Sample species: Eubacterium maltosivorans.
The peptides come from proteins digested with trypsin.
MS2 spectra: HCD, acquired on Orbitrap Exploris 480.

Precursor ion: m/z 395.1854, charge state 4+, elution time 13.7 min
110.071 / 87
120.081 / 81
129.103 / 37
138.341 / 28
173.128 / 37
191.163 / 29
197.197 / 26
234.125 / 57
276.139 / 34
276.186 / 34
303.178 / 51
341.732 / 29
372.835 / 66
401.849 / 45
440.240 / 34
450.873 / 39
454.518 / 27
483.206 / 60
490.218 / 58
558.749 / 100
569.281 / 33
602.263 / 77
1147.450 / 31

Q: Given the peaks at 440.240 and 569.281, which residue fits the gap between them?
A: Observed 129.041, residue mass 129.043, matched to glutamate (E).

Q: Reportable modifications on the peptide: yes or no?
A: No.

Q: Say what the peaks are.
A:
y3 +AGR: 303.178
y4 +H: 440.240
y5 +E: 569.281
y9^2: 490.218
y10^2 +H: 558.749
y10^3: 372.835
y11^2 +S: 602.263
y11^3: 401.849
y12^3 +F: 450.873
y5-H2O^2: 276.139
Imm-H: 110.071
Imm-F: 120.081

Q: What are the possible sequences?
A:
#1 LNFSHGSHEEHAGR, secure, 99%

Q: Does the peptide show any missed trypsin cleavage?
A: Missed sites: 0.